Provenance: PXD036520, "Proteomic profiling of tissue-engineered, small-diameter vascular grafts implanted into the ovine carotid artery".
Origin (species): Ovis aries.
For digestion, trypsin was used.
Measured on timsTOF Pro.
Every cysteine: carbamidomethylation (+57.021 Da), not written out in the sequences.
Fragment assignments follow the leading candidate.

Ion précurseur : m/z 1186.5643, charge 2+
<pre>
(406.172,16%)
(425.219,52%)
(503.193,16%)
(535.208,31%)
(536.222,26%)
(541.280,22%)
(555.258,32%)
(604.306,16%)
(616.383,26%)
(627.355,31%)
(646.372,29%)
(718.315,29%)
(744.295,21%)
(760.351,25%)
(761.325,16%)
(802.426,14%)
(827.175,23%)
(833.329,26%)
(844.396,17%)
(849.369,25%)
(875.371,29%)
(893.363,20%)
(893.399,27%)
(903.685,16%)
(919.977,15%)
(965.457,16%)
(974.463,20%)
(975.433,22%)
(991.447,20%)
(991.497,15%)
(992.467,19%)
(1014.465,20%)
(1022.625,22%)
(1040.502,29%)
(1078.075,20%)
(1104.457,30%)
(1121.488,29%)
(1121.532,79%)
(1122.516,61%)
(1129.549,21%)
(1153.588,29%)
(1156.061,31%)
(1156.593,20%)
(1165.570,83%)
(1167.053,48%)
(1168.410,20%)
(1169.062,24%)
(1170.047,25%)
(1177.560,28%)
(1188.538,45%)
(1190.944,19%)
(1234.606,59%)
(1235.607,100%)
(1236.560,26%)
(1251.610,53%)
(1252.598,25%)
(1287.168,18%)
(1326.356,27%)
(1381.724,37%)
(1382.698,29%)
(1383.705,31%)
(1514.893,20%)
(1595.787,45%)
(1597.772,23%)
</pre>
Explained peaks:
b3: 406.172
y3: 425.219
b4: 535.208
b16-H2O²⁺: 965.457
b16²⁺: 974.463
b8: 991.447
b9-NH3: 1121.488
y9: 1121.532
y18²⁺: 1129.549
precursor-H2O²⁺: 1177.560
y10: 1234.606
b10: 1251.610
y13: 1595.787
Plausible peptides:
1. NYQEAK[Carbamyl]DVFLGSFLYEYSR 0.25
Neutral mass: 2371.114 Da